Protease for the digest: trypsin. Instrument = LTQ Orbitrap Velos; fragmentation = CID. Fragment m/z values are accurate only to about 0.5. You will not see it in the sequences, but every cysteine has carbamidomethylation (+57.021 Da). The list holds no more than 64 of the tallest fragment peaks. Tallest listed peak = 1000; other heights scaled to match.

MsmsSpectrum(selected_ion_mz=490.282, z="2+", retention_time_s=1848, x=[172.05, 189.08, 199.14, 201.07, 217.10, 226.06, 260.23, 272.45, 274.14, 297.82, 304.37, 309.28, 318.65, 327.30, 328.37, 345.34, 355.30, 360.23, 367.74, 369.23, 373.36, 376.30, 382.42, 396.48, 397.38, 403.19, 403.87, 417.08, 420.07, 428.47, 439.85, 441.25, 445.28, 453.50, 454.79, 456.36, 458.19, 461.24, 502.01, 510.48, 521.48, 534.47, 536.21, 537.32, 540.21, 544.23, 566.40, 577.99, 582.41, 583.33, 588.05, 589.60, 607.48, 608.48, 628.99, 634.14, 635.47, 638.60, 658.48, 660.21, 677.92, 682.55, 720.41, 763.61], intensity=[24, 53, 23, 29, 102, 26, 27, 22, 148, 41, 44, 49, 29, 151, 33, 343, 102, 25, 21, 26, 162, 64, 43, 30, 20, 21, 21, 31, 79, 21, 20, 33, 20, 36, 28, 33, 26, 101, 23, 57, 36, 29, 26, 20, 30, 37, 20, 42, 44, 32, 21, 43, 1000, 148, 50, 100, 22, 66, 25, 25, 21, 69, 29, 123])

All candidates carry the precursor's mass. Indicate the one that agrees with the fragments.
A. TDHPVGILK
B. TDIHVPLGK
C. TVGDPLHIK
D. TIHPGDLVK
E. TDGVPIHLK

Option E, TDGVPIHLK. Count of matched b and y ions: 12 for A, 6 for B, 12 for C, 3 for D and 15 for E.

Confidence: secure
Explained peaks:
607.48: y5
373.36: b4
274.14: b3
608.48: y5 M+1
763.61: y7
217.10: b2
355.30: b4-H2O
510.48: y4
189.08: a2
720.41: b7
260.23: y2
199.14: b2-H2O